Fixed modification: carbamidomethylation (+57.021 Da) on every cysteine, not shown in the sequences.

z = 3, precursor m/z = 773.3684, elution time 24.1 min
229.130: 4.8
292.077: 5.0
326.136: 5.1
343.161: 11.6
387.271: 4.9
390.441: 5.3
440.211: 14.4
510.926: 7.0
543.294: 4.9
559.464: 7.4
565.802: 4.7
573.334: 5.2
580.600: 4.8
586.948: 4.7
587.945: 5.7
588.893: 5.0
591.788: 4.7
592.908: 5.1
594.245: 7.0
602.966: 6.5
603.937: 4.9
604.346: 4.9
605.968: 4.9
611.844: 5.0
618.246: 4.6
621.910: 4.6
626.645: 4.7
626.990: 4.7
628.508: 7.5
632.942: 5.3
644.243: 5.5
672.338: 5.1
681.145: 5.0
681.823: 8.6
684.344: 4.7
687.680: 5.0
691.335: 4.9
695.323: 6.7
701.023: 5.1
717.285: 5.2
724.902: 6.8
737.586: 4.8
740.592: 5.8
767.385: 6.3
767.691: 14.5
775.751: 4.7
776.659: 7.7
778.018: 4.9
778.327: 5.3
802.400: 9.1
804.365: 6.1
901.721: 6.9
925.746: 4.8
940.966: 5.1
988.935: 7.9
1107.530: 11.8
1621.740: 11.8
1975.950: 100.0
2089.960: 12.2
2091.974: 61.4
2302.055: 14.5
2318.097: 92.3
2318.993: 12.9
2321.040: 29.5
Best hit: NLDPFNERTDDELWDALVR - tentative, 60%
Measured neutral mass: 2317.083 Da
Fragment matches:
b3-NH3 326.14
b3 343.16
y3 387.27
b4 440.21
y5 573.33
precursor-NH3+++ 767.69
y16 1975.95
precursor 2318.10

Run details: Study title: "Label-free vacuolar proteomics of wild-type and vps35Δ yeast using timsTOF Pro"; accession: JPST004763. Sample origin: Saccharomyces cerevisiae. Isolated vacuoles digested with the iST kit; label-free DDA-PASEF on a timsTOF Pro; searched against UniProt yeast with PEAKS Studio X at 1% FDR. Recorded for this sample: strain: BY4741; material: isolated vacuoles; genotype: vps35 deletion; time: stationary phase. Digestion protease: trypsin. Instrument used: timsTOF Pro.